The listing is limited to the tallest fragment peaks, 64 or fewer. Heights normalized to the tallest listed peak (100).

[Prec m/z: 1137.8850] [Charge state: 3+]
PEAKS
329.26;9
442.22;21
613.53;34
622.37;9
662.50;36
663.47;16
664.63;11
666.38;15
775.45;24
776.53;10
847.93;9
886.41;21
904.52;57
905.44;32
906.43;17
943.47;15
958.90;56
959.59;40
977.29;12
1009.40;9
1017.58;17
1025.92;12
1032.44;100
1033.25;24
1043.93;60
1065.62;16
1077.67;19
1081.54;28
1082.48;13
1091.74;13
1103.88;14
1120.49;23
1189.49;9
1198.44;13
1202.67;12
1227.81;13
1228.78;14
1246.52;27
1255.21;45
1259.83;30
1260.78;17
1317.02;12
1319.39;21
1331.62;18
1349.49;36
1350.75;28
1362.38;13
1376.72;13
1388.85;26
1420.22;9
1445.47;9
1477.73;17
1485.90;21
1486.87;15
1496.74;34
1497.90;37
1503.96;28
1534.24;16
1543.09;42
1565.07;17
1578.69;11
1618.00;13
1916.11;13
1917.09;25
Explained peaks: [(1032.44, "y19^2"), (904.52, "y8 or b8"), (958.90, "y18^2"), (1497.90, "b13 13C"), (662.50, "y6"), (1349.49, "b12"), (1496.74, "b13"), (1259.83, "y12"), (1081.54, "y20^2"), (1503.96, "y14"), (1388.85, "y13"), (775.45, "y7"), (886.41, "b8-H2O or y8-H2O"), (1319.39, "b24^2"), (442.22, "b4 or y4"), (1331.62, "b12-H2O"), (1260.78, "y12 13C"), (1017.58, "y9"), (1534.24, "y28^2"), (663.47, "y6 13C"), (666.38, "b6-H2O"), (1916.11, "y18"), (1198.44, "b22^2"), (1202.67, "y11"), (776.53, "y7 13C"), (1420.22, "y26-H2O^2"), (329.26, "y3")]
Match: EKSPLEGYSVC(cam)VFPDSLDEGANIEIGYLPGR
Match probability: 99%
Formula: C151H231N37O51S; Precursor error: -0.3 ppm; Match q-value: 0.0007; Organism: Staphylococcus aureus; Measured neutral mass: 3410.633 Da

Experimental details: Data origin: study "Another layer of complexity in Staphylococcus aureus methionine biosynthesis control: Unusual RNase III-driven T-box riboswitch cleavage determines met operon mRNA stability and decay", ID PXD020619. The sample is from Staphylococcus aureus subsp. aureus str. Newman. Sample conditions: strain: Newman; material: cells; medium: chemically defined medium without methionine; treatment: methionine addition after methionine deprivation; dose: 10 mM methionine. Digest: trypsin. Fragment tolerance: 0.5 m/z.